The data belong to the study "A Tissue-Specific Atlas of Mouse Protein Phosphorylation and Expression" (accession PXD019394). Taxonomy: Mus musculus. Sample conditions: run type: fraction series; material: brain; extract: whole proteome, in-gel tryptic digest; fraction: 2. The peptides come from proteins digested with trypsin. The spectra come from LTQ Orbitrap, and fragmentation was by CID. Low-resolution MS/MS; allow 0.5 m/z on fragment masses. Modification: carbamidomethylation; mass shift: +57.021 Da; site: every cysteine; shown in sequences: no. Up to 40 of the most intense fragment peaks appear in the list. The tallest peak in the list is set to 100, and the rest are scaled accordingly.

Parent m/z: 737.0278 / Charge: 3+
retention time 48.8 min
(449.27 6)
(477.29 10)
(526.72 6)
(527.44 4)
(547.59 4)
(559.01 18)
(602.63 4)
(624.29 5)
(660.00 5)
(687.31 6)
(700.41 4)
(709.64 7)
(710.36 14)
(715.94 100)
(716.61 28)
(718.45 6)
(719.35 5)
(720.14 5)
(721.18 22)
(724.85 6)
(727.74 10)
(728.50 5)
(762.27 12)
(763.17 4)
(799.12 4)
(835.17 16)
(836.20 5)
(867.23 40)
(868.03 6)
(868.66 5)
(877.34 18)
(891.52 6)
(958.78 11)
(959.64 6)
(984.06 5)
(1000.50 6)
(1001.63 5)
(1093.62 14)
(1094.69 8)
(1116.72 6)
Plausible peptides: {"[Gln->pyro-Glu]-QLDHPLPTAHPQVTYAYM[Oxidation]K": "90%"}
Modifications: cyclisation to pyroglutamate on the N-terminus and oxidation on M18 | Monoisotopic mass: 2208.0674 Da | Precursor mass error: -2.6 ppm | Matched intensity: 39% | Backbone bonds with an ion: 7 of 18 | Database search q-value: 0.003 | Protein: Serine/threonine-protein kinase mTOR (Mtor, Q9JLN9) | Residues: 1684-1702 | Precursor neutral mass: 2208.062 Da | Order taken from the database: Q1-H4, P5-L6, P7-H10, P11-Q12, T14-A16, M18-K19
Peak labels:
a4: 449.27
b4: 477.29
b10^2: 547.59
y9^2: 559.01
b12^2: 660.00
b6: 687.31
b13^2: 709.64
y13^2: 762.27
y15^2: 867.23
b16^2: 877.34
y7: 891.52
b17^2: 958.78
y17-H2O^2: 984.06
b10: 1093.62
b10 isotope: 1094.69
y9: 1116.72